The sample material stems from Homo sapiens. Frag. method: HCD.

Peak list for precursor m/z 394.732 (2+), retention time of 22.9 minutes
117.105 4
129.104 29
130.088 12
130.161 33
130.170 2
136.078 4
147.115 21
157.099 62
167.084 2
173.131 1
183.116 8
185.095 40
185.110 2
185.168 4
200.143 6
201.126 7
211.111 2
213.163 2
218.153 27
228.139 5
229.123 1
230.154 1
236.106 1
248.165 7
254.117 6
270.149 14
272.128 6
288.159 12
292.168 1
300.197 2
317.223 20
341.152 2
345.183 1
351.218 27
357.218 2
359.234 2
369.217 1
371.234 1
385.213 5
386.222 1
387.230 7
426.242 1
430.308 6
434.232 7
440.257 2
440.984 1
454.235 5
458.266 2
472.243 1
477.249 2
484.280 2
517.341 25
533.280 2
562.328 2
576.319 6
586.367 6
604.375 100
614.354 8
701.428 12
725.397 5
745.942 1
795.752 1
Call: SPSSIVAK [confident, 99%]
Modified residues: none
Theoretical neutral mass: 787.4440 Da
Share of listed intensity explained: 80%
Cleavages seen: 7 of 7
Order not fixed by the main ion series: none
Matched peaks:
  129.104 y1-H2O
  130.088 y1-NH3
  147.115 y1
  157.099 a2
  167.084 b2-H2O
  185.095 b2
  185.168 IV-CO internal
  200.143 y2-H2O
  201.126 y2-NH3
  213.163 IV internal
  218.153 y2
  254.117 b3-H2O
  270.149 SSI-H2O internal
  272.128 b3
  288.159 SSI internal
  300.197 y3-NH3
  317.223 y3
  341.152 b4-H2O
  351.218 y7++
  371.234 SIVA internal
  385.213 PSSI internal
  386.222 precursor-NH3++
  387.230 SSIV internal
  430.308 y4
  454.235 b5-H2O
  472.243 b5
  484.280 PSSIV internal
  517.341 y5
  586.367 y6-H2O
  604.375 y6
  701.428 y7